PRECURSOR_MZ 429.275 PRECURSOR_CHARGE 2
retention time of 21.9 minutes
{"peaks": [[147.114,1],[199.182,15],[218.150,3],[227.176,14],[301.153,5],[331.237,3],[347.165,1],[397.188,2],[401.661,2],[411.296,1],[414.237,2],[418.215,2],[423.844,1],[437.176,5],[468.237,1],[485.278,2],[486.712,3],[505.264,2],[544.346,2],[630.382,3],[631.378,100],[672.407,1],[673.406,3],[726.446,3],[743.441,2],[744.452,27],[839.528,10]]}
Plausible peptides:
1. LLSNVLAK 0.99
Chemical formula: C39H72N10O11
Calculated monoisotopic mass: 856.5382 Da
Share of listed intensity explained: 81%
Bond coverage: 6 of 7
Protein: Mitochondrial processing peptidase, beta subunit, putative (Tb05.28F8.230, Q57W51)
Position in protein: 23-30
Residues the ladder does not order: N4-V5
What each peak is:
ion	m/z
y_1	147.11
a_2	199.18
y_2	218.15
b_2	227.18
int SNV	301.15
y_3	331.24
int LSNV	414.24
y_5	544.35
y_6	631.38
y_7-H2O	726.45
y_7	744.45

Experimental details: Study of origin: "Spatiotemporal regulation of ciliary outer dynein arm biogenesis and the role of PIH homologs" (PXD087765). Origin (species): Trypanosoma brucei. The protease used was trypsin. MS/MS acquired on TripleTOF 5600.